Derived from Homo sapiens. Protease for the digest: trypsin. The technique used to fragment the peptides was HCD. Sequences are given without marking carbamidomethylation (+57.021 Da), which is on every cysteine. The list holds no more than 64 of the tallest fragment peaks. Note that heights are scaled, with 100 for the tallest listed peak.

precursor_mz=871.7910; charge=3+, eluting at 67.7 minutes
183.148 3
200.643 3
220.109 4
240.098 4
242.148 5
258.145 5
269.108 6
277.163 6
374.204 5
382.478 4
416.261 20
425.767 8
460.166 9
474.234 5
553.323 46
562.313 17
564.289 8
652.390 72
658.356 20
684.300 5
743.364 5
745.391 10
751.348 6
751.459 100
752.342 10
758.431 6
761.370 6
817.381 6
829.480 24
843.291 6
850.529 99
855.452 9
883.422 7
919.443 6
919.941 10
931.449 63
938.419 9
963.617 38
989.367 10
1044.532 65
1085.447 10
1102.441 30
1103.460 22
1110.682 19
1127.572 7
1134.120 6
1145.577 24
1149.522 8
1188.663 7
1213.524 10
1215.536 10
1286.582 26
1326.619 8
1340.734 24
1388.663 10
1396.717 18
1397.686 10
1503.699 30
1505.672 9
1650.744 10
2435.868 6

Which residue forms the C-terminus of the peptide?
The residue is arginine (R).

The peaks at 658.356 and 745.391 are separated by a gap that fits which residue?
Gap of 87.035 observed, consistent with residue mass 87.032 for serine (S).

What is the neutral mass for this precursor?
2612.351 Da, which is the difference m/z − 1.00728 multiplied by 3.

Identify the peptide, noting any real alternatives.
TSERLASGEITQDDFLVVVHQIR - 99%

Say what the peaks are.
751.459 -> y(6), 850.529 -> y(7), 652.390 -> y(5), 1044.532 -> b(10), 931.449 -> b(9), 553.323 -> y(4), 963.617 -> y(8), 1503.699 -> b(14), 1340.734 -> y(11), 1145.577 -> b(11), 658.356 -> b(6), 416.261 -> y(3), 1110.682 -> y(9), 752.342 -> b(14)^2, 1388.663 -> b(13), 745.391 -> b(7), 1650.744 -> b(15), 460.166 -> internal TQDD, 564.289 -> b(11)-H2O^2, 425.767 -> y(7)^2, 1127.572 -> b(11)-H2O, 277.163 -> y(4)^2, 817.381 -> b(15)-NH3^2, 474.234 -> b(4), 242.148 -> internal QI

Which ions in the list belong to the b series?
b4, b6, b7, b9, b10, b11, b13, b14 and b15.

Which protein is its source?
Pre-mRNA cleavage complex 2 protein Pcf11 (PCF11, O94913), residues 668 to 690.

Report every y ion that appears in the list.
y3, y4, y5, y6, y7, y8, y9 and y11.

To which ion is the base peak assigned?
That's y(6) at m/z 751.459, in other words the last 6 residues (VVHQIR), charge 1+.